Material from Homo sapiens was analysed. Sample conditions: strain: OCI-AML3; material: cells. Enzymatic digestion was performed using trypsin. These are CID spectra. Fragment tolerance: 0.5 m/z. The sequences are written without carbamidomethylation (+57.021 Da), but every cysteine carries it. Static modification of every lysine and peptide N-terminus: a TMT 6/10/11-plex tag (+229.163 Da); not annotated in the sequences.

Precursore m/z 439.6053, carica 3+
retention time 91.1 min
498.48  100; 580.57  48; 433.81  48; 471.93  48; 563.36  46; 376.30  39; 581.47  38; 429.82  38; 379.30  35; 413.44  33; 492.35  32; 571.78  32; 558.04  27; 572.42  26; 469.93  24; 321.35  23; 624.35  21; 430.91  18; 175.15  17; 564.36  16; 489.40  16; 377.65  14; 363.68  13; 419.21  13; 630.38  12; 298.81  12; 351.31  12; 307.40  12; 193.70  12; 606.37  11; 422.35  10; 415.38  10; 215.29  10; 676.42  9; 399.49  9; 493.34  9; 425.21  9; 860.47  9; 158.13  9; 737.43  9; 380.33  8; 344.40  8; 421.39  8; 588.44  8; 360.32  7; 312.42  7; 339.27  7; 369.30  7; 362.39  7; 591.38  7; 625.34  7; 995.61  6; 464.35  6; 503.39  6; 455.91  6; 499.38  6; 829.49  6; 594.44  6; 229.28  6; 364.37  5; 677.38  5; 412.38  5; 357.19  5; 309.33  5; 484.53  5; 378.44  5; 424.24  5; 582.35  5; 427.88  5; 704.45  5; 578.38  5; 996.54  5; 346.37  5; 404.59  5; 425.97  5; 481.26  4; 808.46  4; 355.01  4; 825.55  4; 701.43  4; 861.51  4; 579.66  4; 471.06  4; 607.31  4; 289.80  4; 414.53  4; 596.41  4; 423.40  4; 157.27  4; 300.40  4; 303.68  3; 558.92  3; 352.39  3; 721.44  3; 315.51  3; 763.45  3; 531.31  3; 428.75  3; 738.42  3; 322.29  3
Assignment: RAPSIALGFR
Est. probability: 99%
PTMs: only the fixed ones
Formula: C57[13C]4H102N17[15N]O14
Precursor error: +1.0 ppm
Intensity explained: 45%
Cleavages seen: 9 of 9
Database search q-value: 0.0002
Protein match: Major facilitator superfamily domain-containing protein 10 (MFSD10, Q14728)
Taxon: Homo sapiens
Measured neutral mass: 1315.794 Da
Identified fragments: 158.13: y1-NH3, 175.15: y1, 193.70: b1 2+, 321.35: b4 2+, 377.65: b5 2+, 379.30: y3, 380.33: y3 M+1, 413.44: b6 2+, 433.81: parent-H2O 3+, 469.93: b7 2+, 489.40: b8-H2O 2+, 492.35: y4, 493.34: y4 M+1, 498.48: b8 2+, 563.36: y5, 564.36: y5 M+1, 571.78: b9 2+, 624.35: b4-NH3, 625.34: b4-NH3 M+1, 676.42: y6, 677.38: y6 M+1, 763.45: y7, 825.55: b6, 860.47: y8, 861.51: y8 M+1, 995.61: b8, 996.54: b8 M+1